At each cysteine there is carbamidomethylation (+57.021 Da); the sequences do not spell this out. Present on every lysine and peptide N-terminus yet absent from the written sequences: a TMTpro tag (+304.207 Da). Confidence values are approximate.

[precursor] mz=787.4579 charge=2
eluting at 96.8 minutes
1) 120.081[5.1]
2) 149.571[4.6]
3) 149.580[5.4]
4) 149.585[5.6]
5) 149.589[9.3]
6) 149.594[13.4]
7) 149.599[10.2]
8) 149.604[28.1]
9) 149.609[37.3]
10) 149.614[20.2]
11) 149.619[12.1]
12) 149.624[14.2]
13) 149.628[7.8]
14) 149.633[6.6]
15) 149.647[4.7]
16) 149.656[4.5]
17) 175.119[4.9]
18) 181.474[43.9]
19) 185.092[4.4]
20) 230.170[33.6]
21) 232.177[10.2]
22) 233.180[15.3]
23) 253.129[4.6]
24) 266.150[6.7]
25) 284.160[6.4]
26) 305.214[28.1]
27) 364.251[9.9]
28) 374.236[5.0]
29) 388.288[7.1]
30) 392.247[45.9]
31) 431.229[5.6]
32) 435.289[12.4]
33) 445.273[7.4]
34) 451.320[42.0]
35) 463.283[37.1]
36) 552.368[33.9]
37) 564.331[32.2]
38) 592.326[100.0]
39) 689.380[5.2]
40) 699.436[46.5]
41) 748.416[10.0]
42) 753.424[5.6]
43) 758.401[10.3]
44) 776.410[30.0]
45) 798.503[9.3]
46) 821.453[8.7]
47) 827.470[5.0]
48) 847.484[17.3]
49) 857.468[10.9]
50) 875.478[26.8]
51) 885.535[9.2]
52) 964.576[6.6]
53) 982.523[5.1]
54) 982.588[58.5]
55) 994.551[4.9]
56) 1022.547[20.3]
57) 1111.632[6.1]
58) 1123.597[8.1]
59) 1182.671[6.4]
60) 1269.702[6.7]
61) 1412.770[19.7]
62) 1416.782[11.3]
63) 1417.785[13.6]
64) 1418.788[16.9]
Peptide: SAEPSVFTK
Match probability: 99%
Chemical formula: C59[13C]14H118N12[15N]4O21; Calculated monoisotopic mass: 1572.9009 Da; Precursor mass error: +0.2 ppm; Measured neutral mass: 1572.901 Da; Residues the ladder does not order: none
Peak identities: 451.320 (y1), 552.368 (y2), 699.436 (y3), 798.503 (y4), 885.535 (y5), 982.588 (y6), 1111.632 (y7), 1182.671 (y8), 392.247 (b1), 463.283 (b2), 592.326 (b3), 689.380 (b4), 776.410 (b5), 875.478 (b6), 1022.547 (b7), 1123.597 (b8), 964.576 (y6-H2O), 445.273 (b2-H2O), 758.401 (b5-H2O), 857.468 (b6-H2O), 364.251 (a1), 435.289 (a2), 564.331 (a3), 748.416 (a5), 847.484 (a6), 994.551 (a7), 185.092 (internal-PS), 266.150 (internal-PSV-H2O), 284.160 (internal-PSV), 431.229 (internal-PSVF), 120.081 (F immonium), 305.214 (whole tag)

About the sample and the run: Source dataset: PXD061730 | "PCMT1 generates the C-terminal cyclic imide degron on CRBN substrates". Species listed for the study: Homo sapiens and Mus musculus. Urea lysis, reduction and alkylation, methanol-chloroform precipitation, Lys-C/trypsin digestion, TMTpro 16-plex labelling, high-pH reverse-phase fractionation into 20 pooled fractions, LC-MS/MS on an Orbitrap Eclipse. Sample conditions: run type: fraction series; material: hippocampus; tmt channels: wild type and Crbn knockout mice (4 each); fraction: 10. Enzyme used for proteolysis: trypsin. Measured on Orbitrap Eclipse (HCD).